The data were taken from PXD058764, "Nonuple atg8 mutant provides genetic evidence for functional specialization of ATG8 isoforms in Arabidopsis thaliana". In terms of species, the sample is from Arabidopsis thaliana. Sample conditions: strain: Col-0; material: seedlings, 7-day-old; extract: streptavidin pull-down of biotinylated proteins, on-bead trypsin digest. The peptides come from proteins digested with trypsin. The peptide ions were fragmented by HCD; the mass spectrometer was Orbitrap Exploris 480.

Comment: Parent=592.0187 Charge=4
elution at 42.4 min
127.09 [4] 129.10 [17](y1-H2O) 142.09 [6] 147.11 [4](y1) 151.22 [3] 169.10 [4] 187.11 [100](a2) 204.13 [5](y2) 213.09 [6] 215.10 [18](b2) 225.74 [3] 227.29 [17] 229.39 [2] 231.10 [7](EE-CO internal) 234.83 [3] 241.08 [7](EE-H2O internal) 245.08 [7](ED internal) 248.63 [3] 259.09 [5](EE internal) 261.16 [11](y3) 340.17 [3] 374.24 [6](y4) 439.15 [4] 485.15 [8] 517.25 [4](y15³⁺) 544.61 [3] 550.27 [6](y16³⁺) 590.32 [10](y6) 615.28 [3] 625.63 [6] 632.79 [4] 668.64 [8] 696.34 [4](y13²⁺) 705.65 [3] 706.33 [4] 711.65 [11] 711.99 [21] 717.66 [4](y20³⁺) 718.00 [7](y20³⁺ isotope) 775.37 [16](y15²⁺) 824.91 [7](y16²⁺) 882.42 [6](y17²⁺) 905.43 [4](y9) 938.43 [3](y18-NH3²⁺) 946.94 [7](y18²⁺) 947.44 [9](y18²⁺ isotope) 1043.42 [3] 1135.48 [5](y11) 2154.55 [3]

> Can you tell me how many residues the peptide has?
22 residues in total.

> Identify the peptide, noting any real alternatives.
DVEEEDVGTKKDDEGESELGGK (almost certain)

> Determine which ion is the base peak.
Peak m/z 187.11 -> a2: the first 2 residues (DV), charge 1+, minus CO.

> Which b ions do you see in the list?
b2.

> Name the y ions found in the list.
y1, y2, y3, y4, y6, y9, y11, y13, y15, y16, y17, y18 and y20.

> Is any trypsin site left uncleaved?
2 missed: after K10 and K11.